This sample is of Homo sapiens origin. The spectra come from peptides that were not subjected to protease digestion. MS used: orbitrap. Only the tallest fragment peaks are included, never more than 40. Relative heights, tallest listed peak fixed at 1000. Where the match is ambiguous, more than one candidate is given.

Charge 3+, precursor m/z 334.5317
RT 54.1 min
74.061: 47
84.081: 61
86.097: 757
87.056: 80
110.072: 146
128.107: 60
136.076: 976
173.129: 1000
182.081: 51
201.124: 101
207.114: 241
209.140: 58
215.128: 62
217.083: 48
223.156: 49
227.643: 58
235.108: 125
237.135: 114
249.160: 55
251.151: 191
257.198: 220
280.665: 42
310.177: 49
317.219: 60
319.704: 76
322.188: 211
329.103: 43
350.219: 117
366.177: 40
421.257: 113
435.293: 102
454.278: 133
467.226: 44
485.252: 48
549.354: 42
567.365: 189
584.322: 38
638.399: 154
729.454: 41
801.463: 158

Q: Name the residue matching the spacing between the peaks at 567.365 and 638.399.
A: For a gap of 71.034, the match is alanine (A), with residue mass 71.037.

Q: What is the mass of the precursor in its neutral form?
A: It comes to 1000.573 Da, via (m/z − 1.00728) × 3.

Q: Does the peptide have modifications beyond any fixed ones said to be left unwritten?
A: Modifications to report: none.

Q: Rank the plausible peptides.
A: SLYALHVKA (firm)

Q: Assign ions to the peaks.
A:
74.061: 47 ?
84.081: 61 immonium K-NH3
86.097: 757 immonium L/I
87.056: 80 ?
110.072: 146 immonium H
128.107: 60 ?
136.076: 976 immonium Y
173.129: 1000 a(2)
182.081: 51 ?
201.124: 101 b(2)
207.114: 241 int. YA-CO
209.140: 58 int. HV-CO
215.128: 62 ?
217.083: 48 ?
223.156: 49 int. LH-CO
227.643: 58 y(4)++
235.108: 125 int. YA
237.135: 114 int. HV
249.160: 55 ?
251.151: 191 int. LH
257.198: 220 ?
280.665: 42 ?
310.177: 49 ?
317.219: 60 y(3)
319.704: 76 y(6)++
322.188: 211 int. ALH
329.103: 43 ?
350.219: 117 int. LHV
366.177: 40 ?
421.257: 113 int. ALHV
435.293: 102 ?
454.278: 133 y(4)
467.226: 44 ?
485.252: 48 int. YALH
549.354: 42 ?
567.365: 189 y(5)
584.322: 38 ?
638.399: 154 y(6)
729.454: 41 ?
801.463: 158 y(7)

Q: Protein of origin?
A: Vitamin K epoxide reductase complex subunit 1 (VKORC1, Q9BQB6), residues 23 to 31.

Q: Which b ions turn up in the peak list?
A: b2.

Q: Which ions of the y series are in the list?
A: y3, y4, y5, y6 and y7.